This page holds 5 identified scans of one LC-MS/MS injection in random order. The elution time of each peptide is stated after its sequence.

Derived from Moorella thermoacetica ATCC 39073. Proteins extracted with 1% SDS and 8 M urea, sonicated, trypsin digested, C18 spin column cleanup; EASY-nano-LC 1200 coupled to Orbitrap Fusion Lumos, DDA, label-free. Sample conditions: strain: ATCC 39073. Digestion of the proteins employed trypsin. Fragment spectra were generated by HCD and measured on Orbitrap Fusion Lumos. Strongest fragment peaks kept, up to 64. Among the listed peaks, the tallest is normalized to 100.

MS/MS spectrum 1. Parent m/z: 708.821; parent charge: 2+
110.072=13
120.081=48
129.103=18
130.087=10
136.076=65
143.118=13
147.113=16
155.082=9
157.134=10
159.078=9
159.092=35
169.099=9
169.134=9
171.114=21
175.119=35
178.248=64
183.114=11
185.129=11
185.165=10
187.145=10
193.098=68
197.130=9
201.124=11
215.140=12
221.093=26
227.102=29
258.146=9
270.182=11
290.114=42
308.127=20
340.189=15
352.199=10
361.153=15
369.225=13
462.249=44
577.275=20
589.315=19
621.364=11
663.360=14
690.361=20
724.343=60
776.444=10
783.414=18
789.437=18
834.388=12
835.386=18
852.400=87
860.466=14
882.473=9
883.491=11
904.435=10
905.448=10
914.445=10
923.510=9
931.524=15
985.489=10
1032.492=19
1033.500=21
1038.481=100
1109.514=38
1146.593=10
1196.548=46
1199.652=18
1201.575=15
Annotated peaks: 175.119 = y1, 462.249 = y3, 577.275 = y4, 724.343 = y5, 852.400 = y6, 1038.481 = y7, 1109.514 = y8, 1196.548 = y9, 221.093 = b2, 308.127 = b3, 834.388 = y6-H2O, 290.114 = b3-H2O, 361.153 = b4-H2O, 193.098 = a2, 159.078 = SA internal, 120.081 = imm F, 136.076 = imm Y, 159.092 = imm W
First choice: GYSAWQFDWTR
Estimated probability: 99%
Recorded at 92.2 min

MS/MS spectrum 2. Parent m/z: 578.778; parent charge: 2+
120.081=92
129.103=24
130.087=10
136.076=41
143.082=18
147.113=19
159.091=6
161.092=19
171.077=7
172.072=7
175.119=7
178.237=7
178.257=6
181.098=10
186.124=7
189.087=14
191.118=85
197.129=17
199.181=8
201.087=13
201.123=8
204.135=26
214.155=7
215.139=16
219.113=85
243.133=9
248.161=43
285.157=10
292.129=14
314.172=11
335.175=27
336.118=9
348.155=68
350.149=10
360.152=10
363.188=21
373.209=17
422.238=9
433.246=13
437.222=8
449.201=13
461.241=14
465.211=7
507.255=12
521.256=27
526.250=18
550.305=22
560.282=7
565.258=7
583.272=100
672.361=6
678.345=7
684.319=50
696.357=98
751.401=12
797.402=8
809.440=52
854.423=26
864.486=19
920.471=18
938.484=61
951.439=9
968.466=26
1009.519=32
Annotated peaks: 147.113 = y1, 204.135 = y2, 335.175 = y3, 521.256 = y4, 684.319 = y5, 797.402 = y6, 854.423 = y7, 968.466 = y8, 189.087 = b2, 360.152 = b4, 129.103 = y1-H2O, 130.087 = y1-NH3, 186.124 = y2-H2O, 951.439 = y8-NH3, 171.077 = b2-H2O, 161.092 = a2, 285.157 = NGI internal, 136.076 = imm Y, 159.091 = imm W
First choice: STNGIYWMGK
Estimated probability: 99%
Recorded at 58.3 min

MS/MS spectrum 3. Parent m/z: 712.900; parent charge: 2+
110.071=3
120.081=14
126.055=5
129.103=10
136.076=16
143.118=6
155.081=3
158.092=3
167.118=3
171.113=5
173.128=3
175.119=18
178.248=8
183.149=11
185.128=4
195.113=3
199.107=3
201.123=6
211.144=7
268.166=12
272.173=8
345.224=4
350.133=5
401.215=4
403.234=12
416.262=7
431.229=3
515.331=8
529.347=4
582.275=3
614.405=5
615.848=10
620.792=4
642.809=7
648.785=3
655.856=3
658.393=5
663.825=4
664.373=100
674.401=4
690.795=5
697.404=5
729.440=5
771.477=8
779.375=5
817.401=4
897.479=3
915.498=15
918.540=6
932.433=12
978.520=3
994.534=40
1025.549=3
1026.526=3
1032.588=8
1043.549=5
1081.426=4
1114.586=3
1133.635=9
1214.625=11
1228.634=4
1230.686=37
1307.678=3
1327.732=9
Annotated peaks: 175.119 = y1, 416.262 = y3, 529.347 = y4, 658.393 = y5, 771.477 = y6, 918.540 = y7, 1032.588 = y8, 1133.635 = y9, 1230.686 = y10, 615.848 = y10^2, 1327.732 = y11, 664.373 = y11^2, 195.113 = b2, 158.092 = y1-NH3, 655.856 = y11-NH3^2, 167.118 = a2, 171.113 = PT-CO internal, 199.107 = PT internal, 120.081 = imm F
First choice: PPPTNFLEILQR
Estimated probability: 99%
Recorded at 99.2 min

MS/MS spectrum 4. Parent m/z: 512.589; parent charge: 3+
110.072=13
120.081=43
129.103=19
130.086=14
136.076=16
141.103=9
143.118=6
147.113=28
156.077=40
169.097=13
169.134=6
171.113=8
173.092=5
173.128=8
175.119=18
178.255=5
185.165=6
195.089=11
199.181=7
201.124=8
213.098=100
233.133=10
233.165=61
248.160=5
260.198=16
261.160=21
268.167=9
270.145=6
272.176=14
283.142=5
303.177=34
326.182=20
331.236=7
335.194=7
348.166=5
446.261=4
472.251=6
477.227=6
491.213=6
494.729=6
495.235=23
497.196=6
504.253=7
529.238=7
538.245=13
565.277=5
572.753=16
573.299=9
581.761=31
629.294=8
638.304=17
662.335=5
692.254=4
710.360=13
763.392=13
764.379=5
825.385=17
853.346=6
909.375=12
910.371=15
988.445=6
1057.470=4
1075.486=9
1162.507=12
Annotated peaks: 147.113 = y1, 248.160 = y2, 335.194 = y3, 472.251 = y4, 573.299 = y5, 710.360 = y6, 825.385 = y7, 988.445 = y8, 494.729 = y8^2, 1075.486 = y9, 538.245 = y9^2, 1162.507 = y10, 581.761 = y10^2, 638.304 = y11^2, 261.160 = b2, 129.103 = y1-H2O, 130.086 = y1-NH3, 1057.470 = y9-H2O, 529.238 = y9-H2O^2, 572.753 = y10-H2O^2, 629.294 = y11-H2O^2, 233.165 = a2, 173.128 = IS-CO internal, 201.124 = IS internal, 110.072 = imm H, 120.081 = imm F, 136.076 = imm Y
First choice: FLISSYN[Deamidated]HTHSTK
Estimated probability: 99%
Recorded at 27.1 min

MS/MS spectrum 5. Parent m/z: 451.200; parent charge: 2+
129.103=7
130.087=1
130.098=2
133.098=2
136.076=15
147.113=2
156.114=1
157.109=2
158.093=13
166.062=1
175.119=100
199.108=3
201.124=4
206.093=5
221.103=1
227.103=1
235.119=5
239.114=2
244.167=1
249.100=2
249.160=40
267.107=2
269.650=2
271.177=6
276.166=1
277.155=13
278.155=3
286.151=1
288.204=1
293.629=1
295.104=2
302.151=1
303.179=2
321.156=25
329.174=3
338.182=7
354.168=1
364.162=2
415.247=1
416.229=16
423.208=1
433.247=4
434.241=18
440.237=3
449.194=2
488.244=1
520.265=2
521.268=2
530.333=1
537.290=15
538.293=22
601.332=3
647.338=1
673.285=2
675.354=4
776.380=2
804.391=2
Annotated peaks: 175.119 = y1, 449.194 = y3, 293.629 = y4^2, 673.285 = y5, 157.109 = y1-H2O, 158.093 = y1-NH3, 201.124 = a2, 338.182 = LSH internal
First choice: DLSHNC[Carbamidomethyl]R
Estimated probability: 95%
Recorded at 10.5 min